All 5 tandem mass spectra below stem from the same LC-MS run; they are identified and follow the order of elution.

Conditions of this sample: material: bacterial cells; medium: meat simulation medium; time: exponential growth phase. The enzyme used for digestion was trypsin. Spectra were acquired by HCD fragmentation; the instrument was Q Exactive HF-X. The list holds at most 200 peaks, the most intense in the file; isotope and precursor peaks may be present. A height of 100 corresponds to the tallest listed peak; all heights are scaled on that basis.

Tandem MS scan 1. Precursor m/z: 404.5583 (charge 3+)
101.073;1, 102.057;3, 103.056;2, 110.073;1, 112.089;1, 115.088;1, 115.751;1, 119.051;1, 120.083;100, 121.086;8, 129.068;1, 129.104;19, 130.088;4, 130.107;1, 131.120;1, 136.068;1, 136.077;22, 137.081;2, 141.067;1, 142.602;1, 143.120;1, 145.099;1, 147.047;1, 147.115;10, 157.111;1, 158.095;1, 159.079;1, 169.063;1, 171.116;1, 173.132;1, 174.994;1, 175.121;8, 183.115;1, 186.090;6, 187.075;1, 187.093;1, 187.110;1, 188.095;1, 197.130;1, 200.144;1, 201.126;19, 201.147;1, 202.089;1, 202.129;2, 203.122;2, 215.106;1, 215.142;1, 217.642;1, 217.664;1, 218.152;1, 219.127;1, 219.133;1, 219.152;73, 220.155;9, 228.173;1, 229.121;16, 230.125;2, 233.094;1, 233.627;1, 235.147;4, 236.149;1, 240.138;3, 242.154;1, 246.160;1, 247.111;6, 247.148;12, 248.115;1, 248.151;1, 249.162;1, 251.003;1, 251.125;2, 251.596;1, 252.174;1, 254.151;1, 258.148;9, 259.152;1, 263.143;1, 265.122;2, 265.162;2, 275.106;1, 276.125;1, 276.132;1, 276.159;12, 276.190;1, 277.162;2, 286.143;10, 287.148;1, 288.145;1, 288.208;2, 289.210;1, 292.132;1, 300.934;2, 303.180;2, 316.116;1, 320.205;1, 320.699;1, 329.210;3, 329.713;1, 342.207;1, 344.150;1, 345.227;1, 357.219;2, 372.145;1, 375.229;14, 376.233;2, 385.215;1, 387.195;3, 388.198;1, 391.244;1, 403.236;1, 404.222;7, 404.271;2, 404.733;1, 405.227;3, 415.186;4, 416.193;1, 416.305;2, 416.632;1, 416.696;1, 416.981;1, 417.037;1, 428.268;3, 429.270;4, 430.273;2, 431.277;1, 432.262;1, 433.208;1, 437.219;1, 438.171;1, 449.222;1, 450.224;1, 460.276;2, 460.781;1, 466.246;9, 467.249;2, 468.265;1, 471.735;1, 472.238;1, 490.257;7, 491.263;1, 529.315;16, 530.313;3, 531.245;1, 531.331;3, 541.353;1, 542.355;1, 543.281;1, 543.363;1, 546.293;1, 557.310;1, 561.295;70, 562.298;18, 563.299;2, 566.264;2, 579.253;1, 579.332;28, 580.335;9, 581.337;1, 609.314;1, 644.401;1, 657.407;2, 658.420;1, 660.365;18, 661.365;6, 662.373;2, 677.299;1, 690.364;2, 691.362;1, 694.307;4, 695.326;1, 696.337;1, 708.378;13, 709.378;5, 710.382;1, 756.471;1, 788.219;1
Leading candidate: EYYVKPSVAR - very likely
Mods: none | Molecular formula: C56H86N14O16 | Calculated monoisotopic mass: 1210.6346 Da | Mass error: +15.2 ppm | Matched intensity: 10% | Bond coverage: 7 of 9 | Residues the ladder does not order: E1-Y2, Y3-V4
Peak identities:
  175.121 y1
  246.160 y2
  345.227 y3
  432.262 y4
  529.315 y5
  265.162 y5++
  657.407 y6
  329.210 y6++
  460.276 y8++
  157.111 y1-H2O
  158.095 y1-NH3
  320.205 y6-H2O++
  320.699 y6-NH3++
  275.106 b2-H2O
  438.171 b3-H2O
  102.057 a1
  265.122 a2
  112.089 imm. R-NH3
  136.077 imm. Y
  137.081 imm. Y isotope
  329.713 y6++ isotope
  460.781 y8++ isotope

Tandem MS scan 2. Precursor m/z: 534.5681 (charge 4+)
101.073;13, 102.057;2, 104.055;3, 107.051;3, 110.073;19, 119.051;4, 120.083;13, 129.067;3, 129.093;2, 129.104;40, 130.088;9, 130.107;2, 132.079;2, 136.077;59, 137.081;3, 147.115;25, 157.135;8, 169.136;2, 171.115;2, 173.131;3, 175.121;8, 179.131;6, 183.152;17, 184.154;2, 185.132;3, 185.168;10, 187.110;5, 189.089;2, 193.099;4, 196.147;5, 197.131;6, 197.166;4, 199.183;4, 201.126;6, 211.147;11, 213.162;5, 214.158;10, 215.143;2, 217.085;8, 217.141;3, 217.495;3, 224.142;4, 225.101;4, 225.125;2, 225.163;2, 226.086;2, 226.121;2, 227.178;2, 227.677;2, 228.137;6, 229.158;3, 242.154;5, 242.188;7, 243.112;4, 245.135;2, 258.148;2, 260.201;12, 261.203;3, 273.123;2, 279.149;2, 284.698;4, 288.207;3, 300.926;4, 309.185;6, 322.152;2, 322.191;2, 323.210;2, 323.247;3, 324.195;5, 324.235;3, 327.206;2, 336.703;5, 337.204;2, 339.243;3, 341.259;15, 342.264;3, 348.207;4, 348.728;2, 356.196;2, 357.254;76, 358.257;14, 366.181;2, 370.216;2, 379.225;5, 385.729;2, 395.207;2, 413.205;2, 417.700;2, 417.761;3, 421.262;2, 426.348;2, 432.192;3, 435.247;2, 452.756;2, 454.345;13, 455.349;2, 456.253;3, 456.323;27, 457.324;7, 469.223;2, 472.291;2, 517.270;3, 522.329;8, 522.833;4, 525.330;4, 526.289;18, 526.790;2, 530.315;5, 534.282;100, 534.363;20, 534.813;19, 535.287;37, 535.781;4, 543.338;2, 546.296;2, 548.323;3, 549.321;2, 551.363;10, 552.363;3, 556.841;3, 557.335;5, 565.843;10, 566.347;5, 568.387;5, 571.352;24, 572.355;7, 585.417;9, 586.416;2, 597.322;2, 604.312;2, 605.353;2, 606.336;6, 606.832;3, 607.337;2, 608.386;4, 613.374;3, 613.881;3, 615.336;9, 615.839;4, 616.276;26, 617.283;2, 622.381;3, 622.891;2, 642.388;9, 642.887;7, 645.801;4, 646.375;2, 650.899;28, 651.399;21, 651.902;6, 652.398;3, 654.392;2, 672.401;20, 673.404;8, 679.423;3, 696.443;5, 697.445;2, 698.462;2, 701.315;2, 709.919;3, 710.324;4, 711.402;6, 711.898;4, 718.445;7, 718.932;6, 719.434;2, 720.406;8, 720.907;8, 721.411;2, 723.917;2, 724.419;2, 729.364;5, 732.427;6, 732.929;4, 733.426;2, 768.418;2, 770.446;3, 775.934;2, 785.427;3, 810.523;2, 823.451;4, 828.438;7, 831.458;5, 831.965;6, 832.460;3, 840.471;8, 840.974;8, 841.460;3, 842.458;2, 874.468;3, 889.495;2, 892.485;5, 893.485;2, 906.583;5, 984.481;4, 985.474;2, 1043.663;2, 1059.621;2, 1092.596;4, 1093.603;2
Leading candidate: KLVLNQPIHSLGYTDVPLK - near certain
Mods: none | Molecular formula: C99H163N25O27 | Calculated monoisotopic mass: 2134.2150 Da | Mass error: +13.2 ppm | Matched intensity: 62% | Bond coverage: 16 of 18 | Residues the ladder does not order: K1-L2, P7-I8
Peak identities:
  147.115 y1
  260.201 y2
  357.254 y3
  179.131 y3++
  456.323 y4
  571.352 y5
  672.401 y6
  336.703 y6++
  892.485 y8
  1092.596 y10
  615.336 y11++
  720.406 y13++
  841.460 y15++
  242.188 b2
  341.259 b3
  454.345 b4
  227.677 b4++
  568.387 b5
  284.698 b5++
  696.443 b6
  348.728 b6++
  906.583 b8
  522.329 b9++
  565.843 b10++
  622.381 b11++
  650.899 b12++
  732.427 b13++
  840.471 b15++
  129.104 y1-H2O
  130.088 y1-NH3
  339.243 y3-H2O
  654.392 y6-H2O
  874.468 y8-H2O
  606.336 y11-H2O++
  711.402 y13-H2O++
  889.495 y16-NH3++
  225.163 b2-NH3
  323.247 b3-H2O
  324.235 b3-NH3
  551.363 b5-NH3
  679.423 b6-NH3
  556.841 b10-H2O++
  557.335 b10-NH3++
  613.374 b11-H2O++
  613.881 b11-NH3++
  642.388 b12-NH3++
  723.917 b13-NH3++
  831.458 b15-H2O++
  831.965 b15-NH3++
  426.348 a4
  530.315 prec-NH3++++
  169.136 int. VP-CO
  171.115 int. LG
  173.131 int. SL-CO
  183.152 int. PI-CO
  185.168 int. LV-CO
  189.089 int. TD-CO
  197.131 int. VP
  201.126 int. SL
  211.147 int. PI
  213.162 int. LV
  217.085 int. TD
  225.101 int. HS
  226.121 int. QP
  228.137 int. LN
  243.112 int. NQ
  258.148 int. SLG
  327.206 int. VLN
  348.207 int. PIH
  356.196 int. LNQ
  395.207 int. HSLG
  413.205 int. TDVP
  548.323 int. PIHSL
  101.073 imm. Q
  110.073 imm. H
  136.077 imm. Y
  130.107 y1-H2O isotope
  137.081 imm. Y isotope
  184.154 int. PI-CO isotope
  261.203 y2 isotope
  337.204 y6++ isotope
  342.264 b3 isotope
  358.257 y3 isotope
  455.349 b4 isotope
  457.324 y4 isotope
  522.833 b9++ isotope
  552.363 b5-NH3 isotope
  566.347 b10++ isotope
  572.355 y5 isotope
  615.839 y11++ isotope
  642.887 b12-NH3++ isotope
  651.399 b12++ isotope
  651.902 b12++ 2nd isotope
  652.398 b12++ 3rd isotope
  673.404 y6 isotope
  697.445 b6 isotope
  711.898 y13-H2O++ isotope
  720.907 y13++ isotope
  721.411 y13++ 2nd isotope
  724.419 b13-NH3++ isotope
  732.929 b13++ isotope
  733.426 b13++ 2nd isotope
  832.460 b15-NH3++ isotope
  840.974 b15++ isotope
  893.485 y8 isotope
  1093.603 y10 isotope
Likely interfering peptide: QIVIPSHFE, 2+, precursor 535.30. Ions: b2 242.154, y3 432.192, y5 616.276, y6 729.364, y7 828.438

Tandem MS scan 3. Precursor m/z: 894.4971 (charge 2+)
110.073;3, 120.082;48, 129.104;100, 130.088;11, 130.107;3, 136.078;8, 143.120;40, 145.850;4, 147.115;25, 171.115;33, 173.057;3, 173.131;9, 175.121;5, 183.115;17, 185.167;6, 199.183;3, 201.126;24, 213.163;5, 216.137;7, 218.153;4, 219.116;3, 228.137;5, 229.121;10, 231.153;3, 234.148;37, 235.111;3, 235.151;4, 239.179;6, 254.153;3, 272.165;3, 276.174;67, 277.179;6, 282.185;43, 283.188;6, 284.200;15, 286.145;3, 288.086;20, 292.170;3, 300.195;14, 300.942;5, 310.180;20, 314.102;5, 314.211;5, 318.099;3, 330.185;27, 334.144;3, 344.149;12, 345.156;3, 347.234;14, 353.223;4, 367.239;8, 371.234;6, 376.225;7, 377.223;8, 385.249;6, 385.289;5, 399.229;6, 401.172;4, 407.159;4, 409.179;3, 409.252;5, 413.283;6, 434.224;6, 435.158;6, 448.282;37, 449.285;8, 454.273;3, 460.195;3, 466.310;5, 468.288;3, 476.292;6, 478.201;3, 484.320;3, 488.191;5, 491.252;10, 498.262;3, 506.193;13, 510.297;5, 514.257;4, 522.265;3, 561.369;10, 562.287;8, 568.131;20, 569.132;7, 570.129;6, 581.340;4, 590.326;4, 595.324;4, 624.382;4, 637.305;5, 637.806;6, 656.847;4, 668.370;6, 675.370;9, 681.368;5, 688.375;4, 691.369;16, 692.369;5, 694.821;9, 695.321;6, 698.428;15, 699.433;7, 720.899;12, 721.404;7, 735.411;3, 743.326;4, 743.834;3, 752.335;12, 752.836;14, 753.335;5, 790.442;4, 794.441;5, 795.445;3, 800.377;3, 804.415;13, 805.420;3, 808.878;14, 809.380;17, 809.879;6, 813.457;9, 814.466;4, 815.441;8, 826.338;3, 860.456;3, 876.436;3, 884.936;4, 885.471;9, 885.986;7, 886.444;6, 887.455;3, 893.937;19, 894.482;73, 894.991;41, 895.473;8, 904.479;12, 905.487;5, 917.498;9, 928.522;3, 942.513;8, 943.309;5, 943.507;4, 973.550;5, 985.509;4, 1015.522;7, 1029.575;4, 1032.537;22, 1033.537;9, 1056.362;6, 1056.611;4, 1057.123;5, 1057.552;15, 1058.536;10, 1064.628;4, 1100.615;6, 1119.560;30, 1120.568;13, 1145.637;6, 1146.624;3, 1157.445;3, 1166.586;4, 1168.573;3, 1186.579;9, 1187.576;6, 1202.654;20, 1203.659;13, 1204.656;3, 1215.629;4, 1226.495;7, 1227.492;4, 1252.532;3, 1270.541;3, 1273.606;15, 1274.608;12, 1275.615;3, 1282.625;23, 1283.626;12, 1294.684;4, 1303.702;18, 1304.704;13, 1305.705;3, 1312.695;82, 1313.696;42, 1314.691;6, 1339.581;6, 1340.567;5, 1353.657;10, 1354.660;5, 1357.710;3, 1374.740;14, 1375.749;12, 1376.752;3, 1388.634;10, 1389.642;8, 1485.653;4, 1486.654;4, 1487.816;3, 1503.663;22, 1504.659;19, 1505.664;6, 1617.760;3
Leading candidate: VTFKPDATIFSATVYK - near certain
Mods: none | Molecular formula: C85H130N18O24 | Calculated monoisotopic mass: 1786.9505 Da | Mass error: +16.3 ppm | Matched intensity: 27% | Bond coverage: 13 of 15 | Residues the ladder does not order: V1-T2, P5-D6
Peak identities:
  147.115 y1
  310.180 y2
  409.252 y3
  510.297 y4
  581.340 y5
  668.370 y6
  815.441 y7
  928.522 y8
  1029.575 y9
  1100.615 y10
  1312.695 y12
  656.847 y12++
  720.899 y13++
  794.441 y14++
  201.126 b2
  476.292 b4
  688.375 b6
  860.456 b8
  973.550 b9
  129.104 y1-H2O
  130.088 y1-NH3
  292.170 y2-H2O
  1294.684 y12-H2O
  183.115 b2-H2O
  330.185 b3-H2O
  595.324 b11-H2O++
  681.368 b13-H2O++
  173.131 a2
  885.986 prec-NH3++
  254.153 int. ATV-H2O
  272.165 int. ATV
  377.223 int. TFK
  498.262 int. PDATI
  120.082 imm. F
  136.078 imm. Y
  130.107 y1-H2O isotope
  721.404 y13++ isotope
  1313.696 y12 isotope
  1314.691 y12 2nd isotope

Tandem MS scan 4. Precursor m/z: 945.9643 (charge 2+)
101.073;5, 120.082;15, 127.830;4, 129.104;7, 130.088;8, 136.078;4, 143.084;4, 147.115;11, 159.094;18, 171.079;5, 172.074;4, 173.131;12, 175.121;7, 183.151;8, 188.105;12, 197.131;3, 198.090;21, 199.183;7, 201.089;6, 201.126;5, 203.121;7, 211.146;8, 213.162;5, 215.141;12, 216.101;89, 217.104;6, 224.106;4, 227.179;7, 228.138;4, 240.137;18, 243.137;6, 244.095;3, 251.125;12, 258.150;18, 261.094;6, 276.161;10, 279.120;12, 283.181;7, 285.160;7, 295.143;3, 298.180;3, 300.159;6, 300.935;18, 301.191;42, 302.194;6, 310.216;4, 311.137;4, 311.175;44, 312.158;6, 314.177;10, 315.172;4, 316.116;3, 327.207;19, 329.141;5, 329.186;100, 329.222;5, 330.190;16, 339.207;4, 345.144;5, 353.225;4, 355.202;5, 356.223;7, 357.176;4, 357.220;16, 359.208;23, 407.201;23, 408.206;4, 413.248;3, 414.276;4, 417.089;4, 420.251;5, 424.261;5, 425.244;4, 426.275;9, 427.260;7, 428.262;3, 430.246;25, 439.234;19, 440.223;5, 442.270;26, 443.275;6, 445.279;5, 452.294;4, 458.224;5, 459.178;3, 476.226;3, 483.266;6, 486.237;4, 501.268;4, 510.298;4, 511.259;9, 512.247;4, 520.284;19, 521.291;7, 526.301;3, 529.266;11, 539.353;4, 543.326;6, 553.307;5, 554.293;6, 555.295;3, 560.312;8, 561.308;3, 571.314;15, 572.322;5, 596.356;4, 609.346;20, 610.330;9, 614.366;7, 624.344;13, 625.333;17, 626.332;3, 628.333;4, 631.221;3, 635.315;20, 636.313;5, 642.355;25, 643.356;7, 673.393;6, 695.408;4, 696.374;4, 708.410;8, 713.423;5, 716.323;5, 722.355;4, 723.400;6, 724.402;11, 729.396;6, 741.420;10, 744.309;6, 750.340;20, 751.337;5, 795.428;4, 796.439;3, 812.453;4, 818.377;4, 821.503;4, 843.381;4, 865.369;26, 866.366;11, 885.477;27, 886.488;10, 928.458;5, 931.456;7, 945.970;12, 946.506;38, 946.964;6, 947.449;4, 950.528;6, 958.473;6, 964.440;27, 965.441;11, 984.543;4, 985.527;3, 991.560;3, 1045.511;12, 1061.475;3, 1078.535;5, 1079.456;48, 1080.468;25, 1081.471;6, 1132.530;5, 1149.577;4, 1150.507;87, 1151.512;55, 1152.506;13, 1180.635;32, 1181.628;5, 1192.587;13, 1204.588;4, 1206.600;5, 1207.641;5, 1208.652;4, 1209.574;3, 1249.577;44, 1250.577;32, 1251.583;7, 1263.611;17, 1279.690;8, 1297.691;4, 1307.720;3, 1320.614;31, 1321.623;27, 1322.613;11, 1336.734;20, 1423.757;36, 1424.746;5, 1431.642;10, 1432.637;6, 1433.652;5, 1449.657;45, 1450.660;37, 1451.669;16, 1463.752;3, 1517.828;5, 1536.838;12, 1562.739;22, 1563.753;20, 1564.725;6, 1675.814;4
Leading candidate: NTLIEAVADVDDDLMEK - near certain
Mods: none | Molecular formula: C79H131N19O32S | Calculated monoisotopic mass: 1889.8928 Da | Mass error: +11.2 ppm | Matched intensity: 61% | Bond coverage: 15 of 16 | Residues the ladder does not order: N1-T2
Peak identities:
  147.115 y1
  276.161 y2
  407.201 y3
  520.284 y4
  635.315 y5
  750.340 y6
  865.369 y7
  964.440 y8
  1079.456 y9
  1150.507 y10
  1249.577 y11
  1320.614 y12
  1449.657 y13
  1562.739 y14
  1675.814 y15
  216.101 b2
  329.186 b3
  442.270 b4
  571.314 b5
  642.355 b6
  741.420 b7
  812.453 b8
  129.104 y1-H2O
  130.088 y1-NH3
  258.150 y2-H2O
  1431.642 y13-H2O
  716.323 y13-H2O++
  198.090 b2-H2O
  311.175 b3-H2O
  312.158 b3-NH3
  424.261 b4-H2O
  425.244 b4-NH3
  553.307 b5-H2O
  554.293 b5-NH3
  624.344 b6-H2O
  625.333 b6-NH3
  724.402 b7-NH3
  795.428 b8-NH3
  188.105 a2
  301.191 a3
  414.276 a4
  713.423 a7
  945.970 prec++
  197.131 int. TL-H2O
  199.183 int. LI-CO
  201.089 int. EA
  215.141 int. TL
  227.179 int. LI
  243.137 int. IE
  261.094 int. ME
  300.159 int. EAV
  314.177 int. IEA
  356.223 int. LIE
  413.248 int. IEAV
  427.260 int. LIEA
  459.178 int. DDDL
  217.104 b2 isotope
  302.194 a3 isotope
  330.190 b3 isotope
  408.206 y3 isotope
  428.262 int. LIEA isotope
  443.275 b4 isotope
  521.291 y4 isotope
  555.295 b5-NH3 isotope
  572.322 b5 isotope
  626.332 b6-NH3 isotope
  636.313 y5 isotope
  643.356 b6 isotope
  751.337 y6 isotope
  796.439 b8-NH3 isotope
  866.366 y7 isotope
  965.441 y8 isotope
  1080.468 y9 isotope
  1081.471 y9 2nd isotope
  1151.512 y10 isotope
  1152.506 y10 2nd isotope
  1250.577 y11 isotope
  1251.583 y11 2nd isotope
  1321.623 y12 isotope
  1432.637 y13-H2O isotope
  1433.652 y13-H2O 2nd isotope
  1450.660 y13 isotope
  1451.669 y13 2nd isotope
  1563.753 y14 isotope

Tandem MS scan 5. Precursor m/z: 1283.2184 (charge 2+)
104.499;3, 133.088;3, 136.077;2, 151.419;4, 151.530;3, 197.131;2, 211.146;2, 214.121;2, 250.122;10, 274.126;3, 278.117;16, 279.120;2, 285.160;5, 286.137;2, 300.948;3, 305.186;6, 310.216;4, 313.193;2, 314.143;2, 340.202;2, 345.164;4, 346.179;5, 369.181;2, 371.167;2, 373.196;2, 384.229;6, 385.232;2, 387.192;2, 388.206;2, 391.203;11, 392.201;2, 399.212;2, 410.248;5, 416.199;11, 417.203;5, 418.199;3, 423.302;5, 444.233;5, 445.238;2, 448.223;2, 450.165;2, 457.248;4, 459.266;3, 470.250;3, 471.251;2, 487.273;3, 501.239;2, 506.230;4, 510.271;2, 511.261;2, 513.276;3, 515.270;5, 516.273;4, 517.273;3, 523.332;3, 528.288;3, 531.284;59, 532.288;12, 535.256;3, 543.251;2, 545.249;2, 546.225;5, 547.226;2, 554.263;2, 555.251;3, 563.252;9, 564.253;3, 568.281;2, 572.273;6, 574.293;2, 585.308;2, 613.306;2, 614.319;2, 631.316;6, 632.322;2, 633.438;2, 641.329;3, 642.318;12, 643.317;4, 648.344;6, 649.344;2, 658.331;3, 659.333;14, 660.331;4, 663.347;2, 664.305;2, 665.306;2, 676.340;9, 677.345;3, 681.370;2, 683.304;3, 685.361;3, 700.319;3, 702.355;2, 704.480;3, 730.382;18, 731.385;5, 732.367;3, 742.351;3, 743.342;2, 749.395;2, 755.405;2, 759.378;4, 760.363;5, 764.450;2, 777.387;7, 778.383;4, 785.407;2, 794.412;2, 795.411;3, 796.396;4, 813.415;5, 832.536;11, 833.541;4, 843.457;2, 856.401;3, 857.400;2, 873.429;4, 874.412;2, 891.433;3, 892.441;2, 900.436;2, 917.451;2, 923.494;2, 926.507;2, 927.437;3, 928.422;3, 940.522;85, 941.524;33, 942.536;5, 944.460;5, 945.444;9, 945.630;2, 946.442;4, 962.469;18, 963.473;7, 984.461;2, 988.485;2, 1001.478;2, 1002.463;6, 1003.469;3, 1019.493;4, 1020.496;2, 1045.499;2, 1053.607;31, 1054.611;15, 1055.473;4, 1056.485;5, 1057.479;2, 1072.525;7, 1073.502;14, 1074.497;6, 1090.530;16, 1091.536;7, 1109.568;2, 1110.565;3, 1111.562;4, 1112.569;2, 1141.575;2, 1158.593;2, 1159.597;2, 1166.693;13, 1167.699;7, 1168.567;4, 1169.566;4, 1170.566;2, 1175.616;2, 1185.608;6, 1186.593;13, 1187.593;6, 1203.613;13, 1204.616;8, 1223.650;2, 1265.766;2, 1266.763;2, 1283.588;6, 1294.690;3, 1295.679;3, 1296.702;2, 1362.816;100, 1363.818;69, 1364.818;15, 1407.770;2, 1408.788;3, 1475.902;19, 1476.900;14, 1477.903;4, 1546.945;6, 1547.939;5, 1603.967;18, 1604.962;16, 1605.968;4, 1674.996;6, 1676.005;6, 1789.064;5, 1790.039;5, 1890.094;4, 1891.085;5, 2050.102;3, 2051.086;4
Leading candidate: NYIDGLTNAGALPVILPIAQPESAK - near certain
Mods: none | Molecular formula: C116H189N29O36 | Calculated monoisotopic mass: 2564.3850 Da | Mass error: +14.5 ppm | Matched intensity: 71% | Bond coverage: 18 of 24 | Residues the ladder does not order: N1-Y2, P17-I18, A19-Q20, P21-E22, S23-K25
Peak identities:
  305.186 y3
  531.284 y5
  730.382 y7
  940.522 y9
  1053.607 y10
  1166.693 y11
  1265.766 y12
  1362.816 y13
  1475.902 y14
  1546.945 y15
  1603.967 y16
  1674.996 y17
  1890.094 y19
  278.117 b2
  391.203 b3
  506.230 b4
  563.252 b5
  676.340 b6
  777.387 b7
  891.433 b8
  962.469 b9
  1019.493 b10
  1090.530 b11
  1203.613 b12
  513.276 y5-H2O
  641.329 y6-H2O
  642.318 y6-NH3
  923.494 y9-NH3
  373.196 b3-H2O
  546.225 b5-NH3
  658.331 b6-H2O
  759.378 b7-H2O
  760.363 b7-NH3
  873.429 b8-H2O
  874.412 b8-NH3
  944.460 b9-H2O
  945.444 b9-NH3
  1001.478 b10-H2O
  1002.463 b10-NH3
  1072.525 b11-H2O
  1073.502 b11-NH3
  1185.608 b12-H2O
  1186.593 b12-NH3
  250.122 a2
  535.256 a5
  648.344 a6
  749.395 a7
  1175.616 a12
  197.131 int. PV
  211.146 int. LP
  310.216 int. LPV
  313.193 int. IAQ
  387.192 int. DGLT
  423.302 int. LPVI
  633.438 int. PVILPI
  136.077 imm. Y
  279.120 b2 isotope
  532.288 y5 isotope
  547.226 b5-NH3 isotope
  564.253 b5 isotope
  643.317 y6-NH3 isotope
  649.344 a6 isotope
  677.345 b6 isotope
  731.385 y7 isotope
  892.441 b8 isotope
  941.524 y9 isotope
  946.442 b9-NH3 isotope
  963.473 b9 isotope
  1003.469 b10-NH3 isotope
  1020.496 b10 isotope
  1054.611 y10 isotope
  1074.497 b11-NH3 isotope
  1091.536 b11 isotope
  1167.699 y11 isotope
  1187.593 b12-NH3 isotope
  1204.616 b12 isotope
  1266.763 y12 isotope
  1363.818 y13 isotope
  1364.818 y13 2nd isotope
  1476.900 y14 isotope
  1477.903 y14 2nd isotope
  1547.939 y15 isotope
  1604.962 y16 isotope
  1605.968 y16 2nd isotope
  1676.005 y17 isotope
  1891.085 y19 isotope